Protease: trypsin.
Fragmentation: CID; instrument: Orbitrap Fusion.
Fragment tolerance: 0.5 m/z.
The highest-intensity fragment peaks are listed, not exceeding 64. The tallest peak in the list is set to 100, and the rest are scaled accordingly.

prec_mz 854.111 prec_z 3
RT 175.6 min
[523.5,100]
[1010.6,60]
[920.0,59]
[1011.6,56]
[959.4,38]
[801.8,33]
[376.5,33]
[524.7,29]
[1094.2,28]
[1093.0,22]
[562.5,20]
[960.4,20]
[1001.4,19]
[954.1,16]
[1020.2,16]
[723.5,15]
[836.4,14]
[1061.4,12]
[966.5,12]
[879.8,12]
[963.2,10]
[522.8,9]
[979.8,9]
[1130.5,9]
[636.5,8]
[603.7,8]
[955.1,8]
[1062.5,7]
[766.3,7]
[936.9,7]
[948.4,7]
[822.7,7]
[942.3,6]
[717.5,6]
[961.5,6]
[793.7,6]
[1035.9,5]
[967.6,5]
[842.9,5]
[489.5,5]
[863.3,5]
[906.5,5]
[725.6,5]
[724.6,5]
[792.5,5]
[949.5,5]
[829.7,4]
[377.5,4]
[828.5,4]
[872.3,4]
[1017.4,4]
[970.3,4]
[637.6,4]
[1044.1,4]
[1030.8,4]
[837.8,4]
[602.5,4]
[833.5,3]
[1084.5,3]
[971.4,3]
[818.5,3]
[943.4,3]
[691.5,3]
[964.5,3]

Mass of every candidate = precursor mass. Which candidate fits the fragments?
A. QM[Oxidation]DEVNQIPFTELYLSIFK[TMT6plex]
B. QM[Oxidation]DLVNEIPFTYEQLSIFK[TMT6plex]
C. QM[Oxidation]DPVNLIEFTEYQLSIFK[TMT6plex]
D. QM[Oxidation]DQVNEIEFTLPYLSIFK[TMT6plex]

Answer: B
b and y ions matched to peaks: 7 for A, 11 for B, 6 for C and 6 for D.

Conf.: secure
Interpreted peaks: y1 (376.5), y2 (523.5), y3 (636.5), y4 (723.5), y5 (836.4), y11 2+ (801.8), y14 2+ (979.8), b6 (717.5), b8 (959.4), b10 2+ (602.5), b16 2+ (963.2), b18 2+ (1093.0), b7-H2O (828.5), b16-H2O 2+ (954.1), b17-H2O 2+ (1010.6), y1 iso1 (377.5), y2 iso1 (524.7), y3 iso1 (637.6), y4 iso1 (724.6), b8 iso1 (960.4)